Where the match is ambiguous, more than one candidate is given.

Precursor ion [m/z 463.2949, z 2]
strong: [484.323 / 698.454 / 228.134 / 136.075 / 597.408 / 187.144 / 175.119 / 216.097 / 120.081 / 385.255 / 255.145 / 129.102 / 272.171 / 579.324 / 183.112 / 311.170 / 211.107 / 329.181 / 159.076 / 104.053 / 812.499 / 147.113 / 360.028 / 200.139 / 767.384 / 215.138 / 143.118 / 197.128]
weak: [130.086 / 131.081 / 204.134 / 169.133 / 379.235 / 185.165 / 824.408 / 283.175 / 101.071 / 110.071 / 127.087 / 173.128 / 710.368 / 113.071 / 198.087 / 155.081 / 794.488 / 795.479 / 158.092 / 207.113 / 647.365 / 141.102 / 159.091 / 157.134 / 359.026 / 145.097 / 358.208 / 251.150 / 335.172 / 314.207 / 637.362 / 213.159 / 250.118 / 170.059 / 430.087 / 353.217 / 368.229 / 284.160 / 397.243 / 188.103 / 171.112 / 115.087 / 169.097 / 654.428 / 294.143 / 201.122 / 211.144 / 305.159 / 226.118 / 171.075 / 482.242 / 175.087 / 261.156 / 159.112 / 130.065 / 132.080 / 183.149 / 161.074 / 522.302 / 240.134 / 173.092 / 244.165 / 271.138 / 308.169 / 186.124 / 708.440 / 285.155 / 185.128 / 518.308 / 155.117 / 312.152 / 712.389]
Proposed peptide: LNTLVLPR
Match confidence: secure, 99%
Next best: none
Modified residues: none
Monoisotopic mass: 924.5757 Da
Precursor error: -0.4 ppm
Intensity explained: 52%
Bond coverage: 7 of 7
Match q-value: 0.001
Peak assignments: y4+ (484.323) | y6+ (698.454) | b2+ (228.134) | y5+ (597.408) | TL-CO internal (187.144) | y1+ (175.119) | NT internal (216.097) | y3+ (385.255) | y2-NH3+ (255.145) | y2+ (272.171) | b3-H2O+ (311.170) | b2-NH3+ (211.107) | b3+ (329.181) | y7+ (812.499) | a2+ (200.139) | TL internal (215.138) | TL-H2O internal (197.128) | LV-CO internal (185.165) | NT-H2O internal (198.087) | y7-H2O+ (794.488) | y1-NH3+ (158.092) | TLV internal (314.207) | LV internal (213.159) | y3-NH3+ (368.229) | NT-CO internal (188.103) | LP internal (211.144) | LP-CO internal (183.149) | b3-NH3+ (312.152)

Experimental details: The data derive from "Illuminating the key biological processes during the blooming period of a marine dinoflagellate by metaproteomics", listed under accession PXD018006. Origin (species): Prorocentrum donghaiense. Recorded for this sample: material: cells (field phytoplankton); setting: coastal sea, dinoflagellate bloom area; extract: tryptic peptides, high-pH reversed-phase fraction. The proteins had been digested by trypsin. How were the spectra acquired? On Q Exactive HF, using HCD.